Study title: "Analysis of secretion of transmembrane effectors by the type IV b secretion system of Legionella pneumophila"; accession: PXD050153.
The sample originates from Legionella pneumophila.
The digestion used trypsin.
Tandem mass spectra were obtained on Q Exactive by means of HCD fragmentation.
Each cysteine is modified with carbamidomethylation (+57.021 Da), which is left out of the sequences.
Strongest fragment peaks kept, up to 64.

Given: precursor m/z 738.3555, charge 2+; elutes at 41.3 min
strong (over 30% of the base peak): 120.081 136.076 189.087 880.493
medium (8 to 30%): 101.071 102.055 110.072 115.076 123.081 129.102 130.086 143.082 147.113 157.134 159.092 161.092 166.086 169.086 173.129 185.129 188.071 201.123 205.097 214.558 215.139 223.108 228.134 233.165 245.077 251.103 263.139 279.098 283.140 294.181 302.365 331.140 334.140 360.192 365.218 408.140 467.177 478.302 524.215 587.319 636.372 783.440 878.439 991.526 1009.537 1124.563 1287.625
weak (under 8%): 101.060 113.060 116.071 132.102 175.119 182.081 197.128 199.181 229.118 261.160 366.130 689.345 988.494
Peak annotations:
Imm-E	102.055
Imm-F	120.081
y1-18	129.102
y1-17	130.086
Imm-Y	136.076
y1	147.113
int(AL-28)	157.134
a2	161.092
int(AL)	185.129
b2	189.087
int(SY-28)	223.108
int(DE)	245.077
int(SY)	251.103
int(YD)	279.098
y2	294.181
b3-18	334.140
y3	365.218
int(SYD)	366.130
int(YDE)	408.140
b4	467.177
y4	478.302
int(PFSALA)	587.319
y6	636.372
y7	783.440
y8	880.493
y9-18	991.526
y9	1009.537
y10	1124.563
y11	1287.625
Peptide: TSYDEPFSALAFK (prob. 0.99)
Modifications: none
Formula: C69H98N14O22
Theoretical neutral mass: 1474.6980 Da
Error: -1.1 ppm
Observed mass: 1474.696 Da
Residues whose order the peaks leave open: T1-S2, S8-A9